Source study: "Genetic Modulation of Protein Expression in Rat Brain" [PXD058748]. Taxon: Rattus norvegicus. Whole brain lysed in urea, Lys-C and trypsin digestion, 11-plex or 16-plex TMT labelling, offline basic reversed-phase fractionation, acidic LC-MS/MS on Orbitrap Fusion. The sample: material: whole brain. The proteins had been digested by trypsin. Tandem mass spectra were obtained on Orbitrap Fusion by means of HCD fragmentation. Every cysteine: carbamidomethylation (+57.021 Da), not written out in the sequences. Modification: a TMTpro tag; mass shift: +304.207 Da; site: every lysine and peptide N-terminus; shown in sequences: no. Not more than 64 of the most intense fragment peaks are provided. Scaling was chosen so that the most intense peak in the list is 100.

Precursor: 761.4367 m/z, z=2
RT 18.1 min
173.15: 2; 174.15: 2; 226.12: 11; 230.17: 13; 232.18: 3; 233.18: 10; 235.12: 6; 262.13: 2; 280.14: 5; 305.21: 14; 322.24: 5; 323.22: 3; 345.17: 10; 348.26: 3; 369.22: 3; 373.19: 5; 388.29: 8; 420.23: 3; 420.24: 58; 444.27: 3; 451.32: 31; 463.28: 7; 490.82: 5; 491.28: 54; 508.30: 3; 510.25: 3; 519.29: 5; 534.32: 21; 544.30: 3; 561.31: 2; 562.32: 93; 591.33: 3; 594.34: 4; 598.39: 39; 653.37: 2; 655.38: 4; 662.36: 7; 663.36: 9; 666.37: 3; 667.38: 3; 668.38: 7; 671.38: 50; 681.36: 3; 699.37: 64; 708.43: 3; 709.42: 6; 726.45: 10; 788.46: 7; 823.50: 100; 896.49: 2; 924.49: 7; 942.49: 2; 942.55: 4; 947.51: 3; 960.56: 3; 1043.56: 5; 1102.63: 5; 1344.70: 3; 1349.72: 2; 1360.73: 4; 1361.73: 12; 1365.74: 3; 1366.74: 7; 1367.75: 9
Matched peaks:
451.32  y1 +K
598.39  y2 +F
726.45  y3 +Q
823.50  y4 +P
960.56  y5 +H
1102.63  y7 +AA
420.24  b1 +D
491.28  b2 +A
562.32  b3 +A
699.37  b4 +H
924.49  b6 +PQ
708.43  y3-H2O
709.42  y3-NH3
544.30  b3-H2O
681.36  b4-H2O
463.28  a2
534.32  a3
671.38  a4
896.49  a6
226.12  int PQ
235.12  int HP
280.14  int AAH
373.19  int PQF
510.25  int HPQF
305.21  tag ion
Peptide: DAAHPQFK
Confidence: 0.99
Modifications: only the fixed ones; Molecular formula: C57[13C]14H110N14[15N]4O18; Calculated mass: 1520.8597 Da; Precursor error: -0.5 ppm; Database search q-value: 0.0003; Measured neutral mass: 1520.859 Da